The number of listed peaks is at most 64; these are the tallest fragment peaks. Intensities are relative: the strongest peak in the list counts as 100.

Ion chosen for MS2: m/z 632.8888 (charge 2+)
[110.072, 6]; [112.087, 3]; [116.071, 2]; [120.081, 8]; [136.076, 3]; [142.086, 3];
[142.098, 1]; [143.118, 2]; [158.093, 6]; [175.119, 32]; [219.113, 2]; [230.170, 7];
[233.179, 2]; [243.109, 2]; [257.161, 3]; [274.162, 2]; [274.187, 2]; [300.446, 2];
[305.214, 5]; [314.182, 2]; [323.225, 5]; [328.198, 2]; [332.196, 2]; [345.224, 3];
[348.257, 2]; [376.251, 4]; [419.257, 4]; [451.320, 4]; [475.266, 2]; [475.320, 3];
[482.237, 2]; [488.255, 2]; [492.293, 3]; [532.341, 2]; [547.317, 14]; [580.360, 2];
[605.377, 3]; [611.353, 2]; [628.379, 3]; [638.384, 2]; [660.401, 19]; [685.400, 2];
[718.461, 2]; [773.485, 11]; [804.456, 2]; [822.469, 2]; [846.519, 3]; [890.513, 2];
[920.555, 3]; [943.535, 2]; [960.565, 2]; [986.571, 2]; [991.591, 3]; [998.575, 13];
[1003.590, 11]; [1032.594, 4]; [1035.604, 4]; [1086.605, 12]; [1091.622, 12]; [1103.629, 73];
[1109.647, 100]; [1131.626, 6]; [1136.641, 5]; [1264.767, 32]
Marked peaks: 175.119 y1 +R; 274.187 y2 +V; 345.224 y3 +A; 492.293 y4 +F; 605.377 y5 +I; 718.461 y6 +I; 846.519 y7 +Q; 419.257 b1 +[TMTpro]-N; 547.317 b2 +Q; 660.401 b3 +I; 773.485 b4 +I; 920.555 b5 +F; 991.591 b6 +A; 158.093 y1-NH3; 257.161 y2-NH3; 328.198 y3-NH3; 475.266 y4-NH3; 1264.767 precursor; 332.196 internal-IFA; 112.087 immonium R-NH3; 120.081 immonium F; 305.214 intact tag
Top hit: [TMTpro]-NQIIFAVR
Certainty: confident
Modified residues: a TMTpro tag on the N-terminus
Elemental formula: C52[13C]7H98N14[15N]2O14
Explained intensity: 34%
Cleavages seen: 7 of 7
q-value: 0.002
Source protein: Molybdopterin synthase sulfur carrier subunit (MOCS2, O96033)
Location: 53-60
Precursor neutral mass: 1263.763 Da

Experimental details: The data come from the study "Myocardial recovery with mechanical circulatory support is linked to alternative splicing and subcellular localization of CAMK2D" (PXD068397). The biological source of the sample is Homo sapiens. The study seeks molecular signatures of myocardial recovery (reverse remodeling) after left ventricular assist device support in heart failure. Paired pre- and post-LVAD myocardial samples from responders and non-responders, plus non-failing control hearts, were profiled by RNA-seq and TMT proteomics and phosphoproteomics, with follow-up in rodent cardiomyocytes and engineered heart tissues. Digest: trypsin. Measured on Q Exactive HF-X. Multiply charged fragments may be listed at their singly charged m/z, since the data were charge-deconvoluted.